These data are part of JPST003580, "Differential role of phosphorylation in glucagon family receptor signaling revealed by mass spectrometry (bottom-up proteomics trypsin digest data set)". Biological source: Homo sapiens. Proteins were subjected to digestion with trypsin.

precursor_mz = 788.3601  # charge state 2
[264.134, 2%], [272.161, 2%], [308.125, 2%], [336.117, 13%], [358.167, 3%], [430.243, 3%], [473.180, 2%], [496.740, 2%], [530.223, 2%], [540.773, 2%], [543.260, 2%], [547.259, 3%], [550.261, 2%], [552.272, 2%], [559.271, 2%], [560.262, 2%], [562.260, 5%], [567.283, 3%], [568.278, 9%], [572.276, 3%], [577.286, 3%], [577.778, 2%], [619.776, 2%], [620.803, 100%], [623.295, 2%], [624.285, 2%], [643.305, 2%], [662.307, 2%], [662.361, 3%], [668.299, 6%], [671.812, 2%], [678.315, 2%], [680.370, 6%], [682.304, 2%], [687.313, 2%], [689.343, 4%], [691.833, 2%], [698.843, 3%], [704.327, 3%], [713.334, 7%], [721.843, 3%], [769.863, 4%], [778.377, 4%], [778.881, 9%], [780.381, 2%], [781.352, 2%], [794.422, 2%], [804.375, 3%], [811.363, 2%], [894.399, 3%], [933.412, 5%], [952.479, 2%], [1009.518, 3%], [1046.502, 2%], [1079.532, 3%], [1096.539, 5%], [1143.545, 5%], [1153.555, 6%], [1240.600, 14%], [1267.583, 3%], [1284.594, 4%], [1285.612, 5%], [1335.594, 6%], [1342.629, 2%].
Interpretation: (cam)-YDPPLEDGAMPSAR, fairly high, 90%
Monoisotopic mass: 1574.7035 Da
Explained intensity: 51%
Backbone bonds with an ion: 8 of 13
Protein match: F-actin-capping protein subunit beta (CAPZB, P47756)
Residues: 79-92
Protein's organism: Homo sapiens
Measured neutral mass: 1574.706 Da
Order not fixed by the main ion series: G8-M10, P11-R14
Fragment annotation: 308.125 a2 | 336.117 b2 | 430.243 y4 | 530.223 b4 | 543.260 y5-H2O | 572.276 y11++ | 620.803 y12++ | 643.305 b5 | 678.315 y13++ | 689.343 y7 | 804.375 y8 | 933.412 y9 | 1046.502 y10 | 1143.545 y11 | 1240.600 y12